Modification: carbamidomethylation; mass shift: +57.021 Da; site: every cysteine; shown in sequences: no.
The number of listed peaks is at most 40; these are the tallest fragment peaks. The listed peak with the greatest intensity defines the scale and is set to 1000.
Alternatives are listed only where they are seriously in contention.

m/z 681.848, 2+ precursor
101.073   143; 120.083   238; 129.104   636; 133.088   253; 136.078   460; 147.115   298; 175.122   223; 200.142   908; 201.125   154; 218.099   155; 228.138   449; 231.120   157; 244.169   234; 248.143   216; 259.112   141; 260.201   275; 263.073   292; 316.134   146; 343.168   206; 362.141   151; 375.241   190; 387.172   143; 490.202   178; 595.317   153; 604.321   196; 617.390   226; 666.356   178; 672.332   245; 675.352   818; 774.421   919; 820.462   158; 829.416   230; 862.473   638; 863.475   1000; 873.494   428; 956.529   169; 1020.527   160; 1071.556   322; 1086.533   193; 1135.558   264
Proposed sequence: NLDM(ox)VVANDISR - very strong
Modifications: oxidation on M4
Formula: C55H95N17O21S
Theoretical neutral mass: 1361.6609 Da
Share of listed intensity explained: 43%
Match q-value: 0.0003
From protein: Coenzyme A biosynthesis bifunctional protein CoaBC (coaBC, A0A2X0R907)
Protein positions: 342-353
Taxon: Brochothrix thermosphacta
Peaks accounted for: 774.421 is y(7); 200.142 is a(2); 675.352 is y(6); 228.138 is b(2); 873.494 is y(8); 1071.556 is y(10)-CH4SO; 1135.558 is y(10); 175.122 is y(1); 343.168 is b(3); 375.241 is y(3); 490.202 is b(4); 956.529 is y(9)-CH4SO; 1020.527 is y(9); 362.141 is internal-DM(ox)V

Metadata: Recorded for this sample: material: bacterial cells; medium: meat simulation medium; time: exponential growth phase. Proteins were proteolysed with trypsin. Spectra were recorded on Q Exactive HF-X using HCD fragmentation.